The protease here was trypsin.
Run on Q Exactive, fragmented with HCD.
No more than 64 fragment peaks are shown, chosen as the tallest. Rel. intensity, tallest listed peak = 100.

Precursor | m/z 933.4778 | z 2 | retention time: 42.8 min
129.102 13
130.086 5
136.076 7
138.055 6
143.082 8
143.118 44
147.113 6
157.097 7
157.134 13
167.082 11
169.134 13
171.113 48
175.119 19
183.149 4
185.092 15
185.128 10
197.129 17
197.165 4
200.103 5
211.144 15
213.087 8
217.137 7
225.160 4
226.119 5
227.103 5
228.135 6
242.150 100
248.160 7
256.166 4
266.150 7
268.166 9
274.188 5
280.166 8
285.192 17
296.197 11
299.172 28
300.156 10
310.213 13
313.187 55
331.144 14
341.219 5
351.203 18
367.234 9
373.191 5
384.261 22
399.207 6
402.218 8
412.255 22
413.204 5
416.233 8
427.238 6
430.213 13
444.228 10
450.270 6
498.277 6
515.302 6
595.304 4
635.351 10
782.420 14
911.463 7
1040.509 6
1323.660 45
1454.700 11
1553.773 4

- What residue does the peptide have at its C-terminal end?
  R (arginine).

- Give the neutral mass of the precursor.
  1864.941 Da; that is (m/z − 1.00728) times 2.

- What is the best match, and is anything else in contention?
  GIAAVMPSVEEFPYTVR
Probability: 0.99

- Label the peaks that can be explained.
  175.119 y1+ +R
274.188 y2+ +V
635.351 y5+ +PYT
782.420 y6+ +F
911.463 y7+ +E
1040.509 y8+ +E
1323.660 y11+ +PSV
1454.700 y12+ +M
1553.773 y13+ +V
171.113 b2+ +GI
242.150 b3+ +A
313.187 b4+ +A
412.255 b5+ +V
143.118 a2+
285.192 a4+
384.261 a5+
143.082 internal-AA
157.097 internal-PS-CO
157.134 internal-IA-CO
167.082 internal-PS-H2O
185.092 internal-PS
185.128 internal-IA
256.166 internal-IAA
373.191 internal-AAVM
399.207 internal-AVMP
413.204 internal-PSVE
136.076 immonium Y